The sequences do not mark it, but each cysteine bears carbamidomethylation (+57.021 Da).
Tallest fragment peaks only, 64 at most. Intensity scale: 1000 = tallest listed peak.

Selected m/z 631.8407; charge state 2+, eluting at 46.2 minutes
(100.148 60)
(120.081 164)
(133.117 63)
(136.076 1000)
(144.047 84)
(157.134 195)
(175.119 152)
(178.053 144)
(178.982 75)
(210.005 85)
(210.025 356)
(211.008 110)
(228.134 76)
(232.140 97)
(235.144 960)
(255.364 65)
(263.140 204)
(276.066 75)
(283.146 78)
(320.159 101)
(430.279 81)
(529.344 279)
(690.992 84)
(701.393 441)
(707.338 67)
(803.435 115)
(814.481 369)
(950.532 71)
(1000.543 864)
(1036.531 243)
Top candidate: YVGEIGDVVVGR (prob. 99%)
Molecular formula: C56H91N15O18
Theoretical neutral mass: 1261.6667 Da
Mass error: +0.2 ppm
Share of listed intensity explained: 67%
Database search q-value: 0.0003
Neutral mass: 1261.667 Da
Order taken from the database: Y1-V2, G6-D7
Identified fragments: 175.119 y1, 232.140 y2, 430.279 y4, 529.344 y5, 701.393 y7, 814.481 y8, 1000.543 y10, 263.140 b2, 320.159 b3, 235.144 a2, 136.076 imm(Y)

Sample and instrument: The digestion used trypsin. MS instrument: Q Exactive | fragmentation: HCD.